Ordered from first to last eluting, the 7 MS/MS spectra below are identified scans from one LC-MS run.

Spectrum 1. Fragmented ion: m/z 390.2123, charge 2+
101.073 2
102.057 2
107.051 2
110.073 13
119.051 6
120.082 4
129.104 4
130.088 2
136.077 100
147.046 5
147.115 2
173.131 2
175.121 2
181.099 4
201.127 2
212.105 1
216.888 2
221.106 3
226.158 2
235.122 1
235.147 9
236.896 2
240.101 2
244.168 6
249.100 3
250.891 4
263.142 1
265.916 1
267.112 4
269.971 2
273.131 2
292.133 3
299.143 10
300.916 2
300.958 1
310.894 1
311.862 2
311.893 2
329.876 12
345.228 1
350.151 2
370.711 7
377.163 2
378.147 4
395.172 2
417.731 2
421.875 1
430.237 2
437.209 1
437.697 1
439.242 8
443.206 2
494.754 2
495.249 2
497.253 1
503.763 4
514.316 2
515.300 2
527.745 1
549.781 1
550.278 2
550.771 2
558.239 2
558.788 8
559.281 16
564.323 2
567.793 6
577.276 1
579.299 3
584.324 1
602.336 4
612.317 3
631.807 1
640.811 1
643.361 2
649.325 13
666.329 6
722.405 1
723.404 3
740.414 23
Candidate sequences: {"ISSM(+15.99)VAR": 0.90}
Marked peaks: 173.13 a2 | 175.12 y1 | 201.13 b2 | 345.23 y3 | 515.30 y5-CH4SO | 579.30 y5 | 602.34 y6-CH4SO | 666.33 y6

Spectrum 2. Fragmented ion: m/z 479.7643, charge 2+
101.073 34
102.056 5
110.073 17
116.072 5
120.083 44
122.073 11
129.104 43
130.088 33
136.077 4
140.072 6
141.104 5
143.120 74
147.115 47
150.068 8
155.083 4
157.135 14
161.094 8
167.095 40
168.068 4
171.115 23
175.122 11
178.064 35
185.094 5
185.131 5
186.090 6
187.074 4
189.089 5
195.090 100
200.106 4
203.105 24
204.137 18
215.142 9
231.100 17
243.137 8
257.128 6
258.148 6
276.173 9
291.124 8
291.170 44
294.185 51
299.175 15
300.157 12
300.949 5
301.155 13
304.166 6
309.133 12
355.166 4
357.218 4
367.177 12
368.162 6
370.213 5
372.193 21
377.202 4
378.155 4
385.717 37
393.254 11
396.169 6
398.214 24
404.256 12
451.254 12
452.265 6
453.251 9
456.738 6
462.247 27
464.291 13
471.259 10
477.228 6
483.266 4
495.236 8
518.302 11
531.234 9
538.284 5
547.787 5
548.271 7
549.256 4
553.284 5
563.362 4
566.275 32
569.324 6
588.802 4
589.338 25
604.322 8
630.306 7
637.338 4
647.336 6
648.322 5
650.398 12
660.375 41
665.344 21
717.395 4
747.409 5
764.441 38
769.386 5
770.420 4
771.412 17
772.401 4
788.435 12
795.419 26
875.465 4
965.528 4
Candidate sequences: {"GHNSVAVFK": 0.99}
Marked peaks: 110.07 immonium H | 120.08 immonium F | 129.10 y1-H2O | 130.09 y1-NH3 | 147.12 y1 | 167.10 a2 | 195.09 b2 | 258.15 int. SVA | 276.17 y2-H2O | 291.12 b3-H2O | 294.19 y2 | 301.16 int. NSV | 309.13 b3 | 357.22 int. SVAV | 372.19 int. NSVA | 378.16 b4-H2O | 393.25 y3 | 396.17 b4 | 451.25 y8²⁺ | 464.29 y4 | 477.23 b5-H2O | 495.24 b5 | 538.28 a6 | 563.36 y5 | 566.28 b6 | 647.34 b7-H2O | 648.32 b7-NH3 | 650.40 y6 | 665.34 b7 | 747.41 y7-NH3 | 764.44 y7

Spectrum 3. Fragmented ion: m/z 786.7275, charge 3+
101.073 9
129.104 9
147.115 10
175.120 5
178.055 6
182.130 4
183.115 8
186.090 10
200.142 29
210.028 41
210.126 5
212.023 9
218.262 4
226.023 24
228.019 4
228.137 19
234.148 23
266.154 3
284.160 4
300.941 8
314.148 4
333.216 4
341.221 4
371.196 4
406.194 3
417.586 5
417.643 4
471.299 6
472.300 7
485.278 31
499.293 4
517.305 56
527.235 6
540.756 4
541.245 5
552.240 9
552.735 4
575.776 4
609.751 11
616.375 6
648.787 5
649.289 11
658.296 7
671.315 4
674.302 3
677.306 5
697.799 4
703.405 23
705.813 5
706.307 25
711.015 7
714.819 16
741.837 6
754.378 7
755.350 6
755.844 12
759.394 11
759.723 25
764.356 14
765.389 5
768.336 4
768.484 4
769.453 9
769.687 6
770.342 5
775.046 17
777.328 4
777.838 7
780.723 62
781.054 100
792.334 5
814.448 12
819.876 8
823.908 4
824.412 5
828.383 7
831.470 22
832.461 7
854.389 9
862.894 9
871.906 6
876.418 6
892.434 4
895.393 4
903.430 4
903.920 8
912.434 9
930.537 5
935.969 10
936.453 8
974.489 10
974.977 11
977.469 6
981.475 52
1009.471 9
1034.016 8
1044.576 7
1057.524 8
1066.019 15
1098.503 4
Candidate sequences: {"QVIM(+15.99)SHRDDTDNVQSVPSVSK": 0.99}
Marked peaks: 101.07 a1 | 129.10 y1-H2O | 147.12 y1 | 200.14 a2 | 210.13 b2-H2O | 228.14 b2 | 234.15 y2 | 333.22 y3 | 341.22 b3 | 371.20 int. SVPS | 499.29 y5-H2O | 517.31 y5 | 540.76 b9-H2O²⁺ | 541.25 b9-NH3²⁺ | 616.38 y6 | 648.79 b11-H2O²⁺ | 649.29 b11-NH3²⁺ | 703.41 y7 | 705.81 b12-H2O²⁺ | 706.31 b12-NH3²⁺ | 711.02 y19³⁺ | 714.82 b12²⁺ | 755.35 b13-H2O²⁺ | 755.84 b13-NH3²⁺ | 764.36 b13²⁺ | 765.39 prec-CH4SO³⁺ | 780.72 prec-H2O³⁺ | 781.05 prec-NH3³⁺ | 814.45 y8-NH3 | 819.88 b14-NH3²⁺ | 823.91 y15²⁺ | 824.41 y15²⁺ isotope | 828.38 b14²⁺ | 831.47 y8 | 862.89 b15-H2O²⁺ | 871.91 b15²⁺ | 892.43 y16²⁺ | 912.43 b16-H2O²⁺ | 930.54 y9 | 935.97 y17²⁺ | 1009.47 y18²⁺ | 1034.02 y19-CH4SO²⁺ | 1044.58 y10 | 1057.52 y19-NH3²⁺ | 1066.02 y19²⁺ | 1098.50 b9

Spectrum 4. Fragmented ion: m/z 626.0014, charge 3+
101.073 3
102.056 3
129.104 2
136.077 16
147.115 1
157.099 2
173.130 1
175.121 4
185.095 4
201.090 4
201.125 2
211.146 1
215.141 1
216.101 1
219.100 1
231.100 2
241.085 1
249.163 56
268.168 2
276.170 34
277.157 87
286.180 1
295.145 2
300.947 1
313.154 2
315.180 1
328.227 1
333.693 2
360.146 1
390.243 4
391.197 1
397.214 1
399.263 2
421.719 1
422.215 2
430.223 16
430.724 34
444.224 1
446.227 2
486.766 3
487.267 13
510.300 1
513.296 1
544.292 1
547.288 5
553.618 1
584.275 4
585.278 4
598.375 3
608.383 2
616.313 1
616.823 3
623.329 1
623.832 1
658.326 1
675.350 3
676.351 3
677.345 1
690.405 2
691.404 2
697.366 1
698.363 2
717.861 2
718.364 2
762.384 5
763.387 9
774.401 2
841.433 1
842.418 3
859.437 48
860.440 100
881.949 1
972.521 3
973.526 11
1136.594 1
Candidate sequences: {"LSQIFVDKFNHTPSDK": 0.90}
Marked peaks: 101.07 immonium Q | 129.10 y1-H2O | 147.12 y1 | 173.13 a2 | 201.13 b2 | 446.23 y4 | 717.86 y12²⁺ | 718.36 y12²⁺ isotope | 774.40 y13²⁺ | 881.95 y15²⁺
Looks chimeric with: LYIPSQGVDTR (2+, m/z 624.84): 175.12 y1 | 276.17 y2 | 277.16 b2 | 390.24 b3 | 391.20 y3 | 547.29 y5 | 675.35 y6 | 762.38 y7 | 859.44 y8 | 972.52 y9

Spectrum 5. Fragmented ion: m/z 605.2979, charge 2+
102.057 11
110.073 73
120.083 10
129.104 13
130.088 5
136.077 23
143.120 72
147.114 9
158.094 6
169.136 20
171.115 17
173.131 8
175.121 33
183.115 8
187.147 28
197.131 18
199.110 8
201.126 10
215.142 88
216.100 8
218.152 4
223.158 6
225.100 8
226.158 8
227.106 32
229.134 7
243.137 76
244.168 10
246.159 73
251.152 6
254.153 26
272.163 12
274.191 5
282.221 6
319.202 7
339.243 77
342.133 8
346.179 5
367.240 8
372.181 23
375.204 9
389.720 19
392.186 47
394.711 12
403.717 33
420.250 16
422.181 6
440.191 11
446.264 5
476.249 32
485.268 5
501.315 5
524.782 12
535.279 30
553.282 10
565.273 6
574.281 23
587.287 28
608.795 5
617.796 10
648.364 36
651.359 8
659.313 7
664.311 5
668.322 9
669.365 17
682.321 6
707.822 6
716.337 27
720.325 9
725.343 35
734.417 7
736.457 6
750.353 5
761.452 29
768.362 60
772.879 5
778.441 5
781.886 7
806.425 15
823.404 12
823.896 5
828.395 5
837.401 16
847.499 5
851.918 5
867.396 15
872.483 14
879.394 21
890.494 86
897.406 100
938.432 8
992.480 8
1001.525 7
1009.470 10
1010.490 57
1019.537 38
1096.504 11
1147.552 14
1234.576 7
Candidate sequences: {"ISAAFDVDESR": 0.90}
Marked peaks: 102.06 immonium E | 120.08 immonium F | 158.09 y1-NH3 | 173.13 a2 | 175.12 y1 | 183.12 b2-H2O | 201.13 b2 | 244.17 a3 | 254.15 b3-H2O | 272.16 b3 | 587.29 b6-H2O | 720.33 y6 | 867.40 y7 | 938.43 y8 | 1009.47 y9 | 1096.50 y10

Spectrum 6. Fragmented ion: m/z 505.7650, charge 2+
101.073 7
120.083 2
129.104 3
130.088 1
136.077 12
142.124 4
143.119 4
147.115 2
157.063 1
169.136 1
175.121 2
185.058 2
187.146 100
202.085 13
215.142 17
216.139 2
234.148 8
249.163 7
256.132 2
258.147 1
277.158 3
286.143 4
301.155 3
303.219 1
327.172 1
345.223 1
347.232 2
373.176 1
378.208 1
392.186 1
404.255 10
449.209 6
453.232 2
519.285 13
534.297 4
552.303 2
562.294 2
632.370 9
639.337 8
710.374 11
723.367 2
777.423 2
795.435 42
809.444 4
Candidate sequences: {"SNVASVMFR": 0.90}
Marked peaks: 120.08 immonium F | 175.12 y1 | 185.06 b2-NH3 | 202.09 b2 | 301.16 b3 | 453.23 y3 | 552.30 y4 | 639.34 y5 | 710.37 y6 | 809.44 y7

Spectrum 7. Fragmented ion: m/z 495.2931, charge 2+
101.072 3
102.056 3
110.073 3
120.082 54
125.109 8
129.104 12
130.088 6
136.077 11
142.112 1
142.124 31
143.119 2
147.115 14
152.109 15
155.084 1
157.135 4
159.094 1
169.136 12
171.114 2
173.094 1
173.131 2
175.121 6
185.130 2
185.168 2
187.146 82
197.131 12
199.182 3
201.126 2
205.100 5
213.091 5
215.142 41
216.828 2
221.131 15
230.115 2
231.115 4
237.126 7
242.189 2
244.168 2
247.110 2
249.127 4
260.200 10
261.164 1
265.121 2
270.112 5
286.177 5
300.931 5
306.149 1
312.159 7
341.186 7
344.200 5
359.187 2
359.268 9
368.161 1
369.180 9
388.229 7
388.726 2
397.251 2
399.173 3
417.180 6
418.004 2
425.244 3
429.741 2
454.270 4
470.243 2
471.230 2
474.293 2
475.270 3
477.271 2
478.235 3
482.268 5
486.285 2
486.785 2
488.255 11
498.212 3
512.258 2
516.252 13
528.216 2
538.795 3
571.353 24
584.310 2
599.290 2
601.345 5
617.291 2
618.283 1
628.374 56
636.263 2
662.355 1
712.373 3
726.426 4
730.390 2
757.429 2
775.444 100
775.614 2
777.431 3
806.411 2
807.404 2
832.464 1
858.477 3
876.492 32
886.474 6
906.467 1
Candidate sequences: {"LTFGPDVIK": 0.99}
Marked peaks: 120.08 immonium F | 129.10 y1-H2O | 130.09 y1-NH3 | 147.12 y1 | 155.08 int. GP | 187.15 a2 | 197.13 b2-H2O | 205.10 int. FG | 213.09 int. PD | 215.14 b2 | 221.13 int. TF-CO | 231.12 int. TF-H2O | 242.19 y2-H2O | 249.13 int. TF | 260.20 y2 | 270.11 int. GPD | 286.18 y5²⁺ | 306.15 int. TFG | 312.16 int. PDV | 344.20 b3-H2O | 359.27 y3 | 369.18 int. GPDV | 388.23 y7²⁺ | 417.18 int. FGPD | 425.24 int. PDVI | 429.74 y8-H2O²⁺ | 474.29 y4 | 486.29 prec-H2O²⁺ | 486.79 prec-NH3²⁺ | 571.35 y5 | 628.37 y6 | 712.37 b7-H2O | 730.39 b7 | 757.43 y7-H2O | 775.44 y7 | 858.48 y8-H2O | 876.49 y8

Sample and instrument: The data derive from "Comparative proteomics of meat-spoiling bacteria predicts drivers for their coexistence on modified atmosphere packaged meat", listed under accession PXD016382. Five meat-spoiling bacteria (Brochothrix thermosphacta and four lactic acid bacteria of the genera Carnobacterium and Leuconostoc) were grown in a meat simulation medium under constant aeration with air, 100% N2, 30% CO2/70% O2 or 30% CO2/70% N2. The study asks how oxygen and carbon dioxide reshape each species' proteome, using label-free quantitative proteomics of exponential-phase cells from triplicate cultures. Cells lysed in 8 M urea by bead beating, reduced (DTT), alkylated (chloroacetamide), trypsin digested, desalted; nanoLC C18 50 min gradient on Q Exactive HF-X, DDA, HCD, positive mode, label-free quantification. Protein cleavage by trypsin. Instrument: Q Exactive HF-X, HCD.